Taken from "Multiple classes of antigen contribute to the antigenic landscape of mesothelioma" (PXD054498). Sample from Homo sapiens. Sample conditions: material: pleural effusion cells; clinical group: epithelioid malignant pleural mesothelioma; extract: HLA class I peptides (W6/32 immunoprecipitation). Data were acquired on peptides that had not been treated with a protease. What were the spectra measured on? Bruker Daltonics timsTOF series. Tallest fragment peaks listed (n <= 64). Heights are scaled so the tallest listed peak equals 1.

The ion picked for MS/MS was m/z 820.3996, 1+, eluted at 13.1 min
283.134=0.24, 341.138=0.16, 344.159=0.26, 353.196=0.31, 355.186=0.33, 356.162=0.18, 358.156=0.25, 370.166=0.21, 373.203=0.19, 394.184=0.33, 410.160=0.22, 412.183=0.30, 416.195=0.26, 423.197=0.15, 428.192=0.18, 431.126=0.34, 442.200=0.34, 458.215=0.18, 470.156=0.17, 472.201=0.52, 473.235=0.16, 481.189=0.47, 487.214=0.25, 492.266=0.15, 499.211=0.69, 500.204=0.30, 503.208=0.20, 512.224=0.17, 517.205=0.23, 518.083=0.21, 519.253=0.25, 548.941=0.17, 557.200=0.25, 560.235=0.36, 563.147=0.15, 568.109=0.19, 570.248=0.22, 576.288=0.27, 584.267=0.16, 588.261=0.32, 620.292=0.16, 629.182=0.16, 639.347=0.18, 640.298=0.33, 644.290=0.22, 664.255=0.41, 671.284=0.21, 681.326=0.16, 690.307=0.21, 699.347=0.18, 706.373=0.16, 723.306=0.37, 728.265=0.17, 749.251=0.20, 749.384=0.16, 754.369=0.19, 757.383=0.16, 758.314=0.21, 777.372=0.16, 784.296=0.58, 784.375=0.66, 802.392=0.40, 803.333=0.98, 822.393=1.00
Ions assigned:
| m/z | ion |
|---|---|
| 492.266 | y5 |
| 749.384 | y8 |
| 517.205 | b6 |
| 588.261 | b7 |
| 373.203 | y4-H2O |
| 412.183 | b5-H2O |
| 499.211 | b6-H2O |
| 570.248 | b7-H2O |
| 671.284 | b8-H2O |
| 802.392 | p-H2O |
Interpretation: AEAGTSATL
Assignment confidence: secure
Alternatives: none
Elemental formula: C33H57N9O15 | Theoretical neutral mass: 819.3974 Da | Precursor error: -6.2 ppm | Bond coverage: 4 of 8 | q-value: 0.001 | Protein: Obscurin (OBSCN, Q5VST9) | Neutral mass: 819.392 Da | Residues whose order the peaks leave open: E2-G4, T5-S6, T8-L9